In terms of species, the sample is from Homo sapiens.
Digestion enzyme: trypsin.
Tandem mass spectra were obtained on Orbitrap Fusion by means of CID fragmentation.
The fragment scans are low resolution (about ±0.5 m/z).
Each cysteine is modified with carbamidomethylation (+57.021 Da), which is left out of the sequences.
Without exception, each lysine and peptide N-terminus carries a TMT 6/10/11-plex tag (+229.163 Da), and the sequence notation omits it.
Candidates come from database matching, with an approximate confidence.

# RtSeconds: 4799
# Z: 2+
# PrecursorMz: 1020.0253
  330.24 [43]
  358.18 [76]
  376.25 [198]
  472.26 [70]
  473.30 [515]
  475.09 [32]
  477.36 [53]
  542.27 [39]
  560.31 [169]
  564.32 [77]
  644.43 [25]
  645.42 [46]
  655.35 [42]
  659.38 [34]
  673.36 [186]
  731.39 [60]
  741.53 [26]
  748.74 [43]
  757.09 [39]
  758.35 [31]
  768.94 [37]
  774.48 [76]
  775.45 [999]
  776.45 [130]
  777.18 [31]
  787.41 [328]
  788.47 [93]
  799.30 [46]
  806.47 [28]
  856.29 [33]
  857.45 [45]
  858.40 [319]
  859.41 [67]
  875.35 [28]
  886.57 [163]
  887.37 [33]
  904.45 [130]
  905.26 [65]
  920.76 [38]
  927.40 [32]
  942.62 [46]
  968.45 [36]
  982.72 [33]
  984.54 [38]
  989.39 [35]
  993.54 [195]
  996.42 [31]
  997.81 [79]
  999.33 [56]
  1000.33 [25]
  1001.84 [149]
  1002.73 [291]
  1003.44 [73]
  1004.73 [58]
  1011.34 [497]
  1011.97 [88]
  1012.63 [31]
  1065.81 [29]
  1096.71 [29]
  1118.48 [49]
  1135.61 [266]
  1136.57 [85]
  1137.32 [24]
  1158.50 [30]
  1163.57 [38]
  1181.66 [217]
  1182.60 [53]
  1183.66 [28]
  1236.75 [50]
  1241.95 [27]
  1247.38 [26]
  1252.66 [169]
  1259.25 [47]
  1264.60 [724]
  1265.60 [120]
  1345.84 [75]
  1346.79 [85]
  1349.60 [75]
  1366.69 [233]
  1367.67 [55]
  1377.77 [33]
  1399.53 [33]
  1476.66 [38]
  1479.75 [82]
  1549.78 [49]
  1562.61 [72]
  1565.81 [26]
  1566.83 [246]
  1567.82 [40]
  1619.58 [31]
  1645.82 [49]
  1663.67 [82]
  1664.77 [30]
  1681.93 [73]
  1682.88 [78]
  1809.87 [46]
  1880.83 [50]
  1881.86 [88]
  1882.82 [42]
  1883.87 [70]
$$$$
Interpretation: QDSINAYNEPNSTK - firm
Modified residues: only the fixed ones; Matched intensity: 74%; From protein: SWI/SNF-related matrix-associated actin-dependent regulator of chromatin subfamily A member 5 (SMARCA5, O60264)
Ions assigned:
330.24	a1+
376.25	y1+
473.30	b2+
477.36	y2+
542.27	b3-H2O+
560.31	b3+
564.32	y3+
645.42	a4+
655.35	b4-H2O+
673.36	b4+
758.35	y5-NH3+
775.45	y5+
776.45	y5+ 13C
787.41	b5+
788.47	b5+ 13C
858.40	b6+
859.41	b6+ 13C
886.57	y6-H2O+
887.37	y6-H2O+ 13C
904.45	y6+
905.26	y6+ 13C
993.54	a7+
1003.44	b7-H2O+
1011.34	parent-H2O++
1011.97	parent-NH3++
1118.48	b8-NH3+
1135.61	b8+
1136.57	b8+ 13C
1163.57	y8-H2O+
1181.66	y8+
1182.60	y8+ 13C
1252.66	y9+
1264.60	b9+
1265.60	b9+ 13C
1349.60	y10-NH3+
1366.69	y10+
1367.67	y10+ 13C
1479.75	y11+
1549.78	y12-NH3+
1562.61	b12+
1566.83	y12+
1567.82	y12+ 13C
1645.82	b13-H2O+
1663.67	b13+
1681.93	y13+
1682.88	y13+ 13C